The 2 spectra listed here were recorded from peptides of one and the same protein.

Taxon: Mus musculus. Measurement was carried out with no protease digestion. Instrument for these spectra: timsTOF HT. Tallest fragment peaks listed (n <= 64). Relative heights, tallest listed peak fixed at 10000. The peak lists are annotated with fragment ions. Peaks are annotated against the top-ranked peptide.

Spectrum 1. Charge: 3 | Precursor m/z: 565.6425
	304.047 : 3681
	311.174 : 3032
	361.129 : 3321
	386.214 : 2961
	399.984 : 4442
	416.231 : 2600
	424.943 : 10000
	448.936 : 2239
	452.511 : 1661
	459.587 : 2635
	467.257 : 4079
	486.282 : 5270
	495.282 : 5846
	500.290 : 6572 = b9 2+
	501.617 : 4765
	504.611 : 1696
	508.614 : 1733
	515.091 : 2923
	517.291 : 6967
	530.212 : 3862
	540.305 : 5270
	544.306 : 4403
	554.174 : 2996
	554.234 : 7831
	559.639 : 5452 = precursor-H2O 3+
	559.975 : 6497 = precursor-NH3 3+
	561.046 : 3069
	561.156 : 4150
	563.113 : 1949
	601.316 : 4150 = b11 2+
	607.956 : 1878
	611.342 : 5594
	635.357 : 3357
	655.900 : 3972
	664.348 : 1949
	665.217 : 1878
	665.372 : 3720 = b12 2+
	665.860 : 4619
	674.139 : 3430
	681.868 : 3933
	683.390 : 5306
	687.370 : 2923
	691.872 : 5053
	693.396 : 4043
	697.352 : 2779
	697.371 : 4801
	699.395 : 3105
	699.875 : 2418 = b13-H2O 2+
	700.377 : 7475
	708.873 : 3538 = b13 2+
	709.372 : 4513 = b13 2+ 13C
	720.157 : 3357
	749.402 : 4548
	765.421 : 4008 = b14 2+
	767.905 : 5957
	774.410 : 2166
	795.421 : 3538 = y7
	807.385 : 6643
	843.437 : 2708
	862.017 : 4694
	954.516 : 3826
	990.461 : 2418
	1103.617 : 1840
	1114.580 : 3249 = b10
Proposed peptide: EAVQKSRTVDSKSLF [confident, 99%]

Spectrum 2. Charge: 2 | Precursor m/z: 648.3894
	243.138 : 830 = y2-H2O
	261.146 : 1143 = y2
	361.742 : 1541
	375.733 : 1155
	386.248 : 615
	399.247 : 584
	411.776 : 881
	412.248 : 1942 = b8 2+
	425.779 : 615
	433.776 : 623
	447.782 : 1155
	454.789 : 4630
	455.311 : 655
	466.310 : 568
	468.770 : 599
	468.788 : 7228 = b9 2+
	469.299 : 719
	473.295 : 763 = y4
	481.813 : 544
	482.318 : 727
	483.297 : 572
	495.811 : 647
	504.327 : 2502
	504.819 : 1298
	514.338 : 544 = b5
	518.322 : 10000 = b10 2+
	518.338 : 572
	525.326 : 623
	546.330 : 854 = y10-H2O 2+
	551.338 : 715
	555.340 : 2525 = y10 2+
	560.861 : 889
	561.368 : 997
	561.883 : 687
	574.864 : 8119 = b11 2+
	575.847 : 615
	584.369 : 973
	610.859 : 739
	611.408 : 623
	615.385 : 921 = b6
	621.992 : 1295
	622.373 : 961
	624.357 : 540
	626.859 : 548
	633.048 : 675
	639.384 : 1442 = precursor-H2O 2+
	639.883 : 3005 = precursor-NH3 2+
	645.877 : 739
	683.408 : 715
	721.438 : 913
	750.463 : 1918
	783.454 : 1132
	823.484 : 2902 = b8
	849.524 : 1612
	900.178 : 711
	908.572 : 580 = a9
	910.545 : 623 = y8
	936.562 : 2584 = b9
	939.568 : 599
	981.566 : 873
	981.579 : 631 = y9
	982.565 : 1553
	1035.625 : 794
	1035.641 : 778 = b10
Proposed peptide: SVKAKTAHIVLE [confident, 99%]

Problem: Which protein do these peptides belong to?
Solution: Carbamoyl-phosphate synthase [ammonia], mitochondrial (Cps1, Q8C196).

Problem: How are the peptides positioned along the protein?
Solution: SVKAKTAHIVLE (40-51), EAVQKSRTVDSKSLF (1475-1489).

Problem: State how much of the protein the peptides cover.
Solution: 27 of the 1500 residues, or 2%.